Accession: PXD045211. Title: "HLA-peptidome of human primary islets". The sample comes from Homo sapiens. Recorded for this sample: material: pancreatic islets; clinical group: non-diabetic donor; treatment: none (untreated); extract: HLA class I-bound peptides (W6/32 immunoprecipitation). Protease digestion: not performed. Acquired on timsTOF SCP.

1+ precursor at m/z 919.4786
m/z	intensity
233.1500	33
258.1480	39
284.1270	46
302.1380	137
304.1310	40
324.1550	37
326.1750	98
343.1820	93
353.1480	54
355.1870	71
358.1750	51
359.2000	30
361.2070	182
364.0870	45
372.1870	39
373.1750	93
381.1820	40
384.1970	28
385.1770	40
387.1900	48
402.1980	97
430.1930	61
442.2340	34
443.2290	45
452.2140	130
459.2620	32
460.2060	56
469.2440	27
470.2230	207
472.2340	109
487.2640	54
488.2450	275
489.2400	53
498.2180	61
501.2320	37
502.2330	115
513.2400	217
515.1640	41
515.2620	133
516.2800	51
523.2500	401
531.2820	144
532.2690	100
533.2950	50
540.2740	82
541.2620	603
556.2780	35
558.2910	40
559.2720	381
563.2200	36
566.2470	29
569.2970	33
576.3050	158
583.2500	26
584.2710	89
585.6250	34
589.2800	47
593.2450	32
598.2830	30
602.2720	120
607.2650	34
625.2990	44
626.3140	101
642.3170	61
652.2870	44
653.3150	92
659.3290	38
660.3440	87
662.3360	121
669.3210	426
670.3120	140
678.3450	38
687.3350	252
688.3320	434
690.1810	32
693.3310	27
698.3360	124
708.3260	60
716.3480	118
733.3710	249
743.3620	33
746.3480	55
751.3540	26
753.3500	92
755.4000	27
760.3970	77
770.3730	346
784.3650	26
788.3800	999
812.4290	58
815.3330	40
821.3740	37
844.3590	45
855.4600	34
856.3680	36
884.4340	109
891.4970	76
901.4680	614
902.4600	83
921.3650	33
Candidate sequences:
* SVAETAQTI (very strong, 99%)
Mods: none
Calculated mass: 918.4658 Da
Precursor mass error: +6.0 ppm
Explained intensity: 54%
Cleavages seen: 7 of 8
Protein match: Synapse-associated protein 1 (SYAP1, Q96A49)
Neutral mass: 918.471 Da
Order not fixed by the main ion series: S1-V2
Explained peaks: 788.3800 -> b8+ | 901.4680 -> precursor-H2O+ | 541.2620 -> b6-H2O+ | 669.3210 -> b7-H2O+ | 559.2720 -> b6+ | 770.3730 -> b8-H2O+ | 488.2450 -> b5+ | 687.3350 -> b7+ | 733.3710 -> y7+ | 470.2230 -> b5-H2O+ | 361.2070 -> y3+ | 531.2820 -> a6+ | 670.3120 -> b7-NH3+ | 302.1380 -> int. AET | 662.3360 -> y6+ | 716.3480 -> y7-NH3+ | 402.1980 -> int. TAQT | 373.1750 -> int. AETA | 902.4600 -> precursor-NH3+ | 430.1930 -> int. ETAQ | 489.2400 -> b5+ 13C | 516.2800 -> y5-NH3+ | 533.2950 -> y5+ | 387.1900 -> b4+ | 284.1270 -> int. AET-H2O | 258.1480 -> b3+ | 659.3290 -> a7+ | 233.1500 -> y2+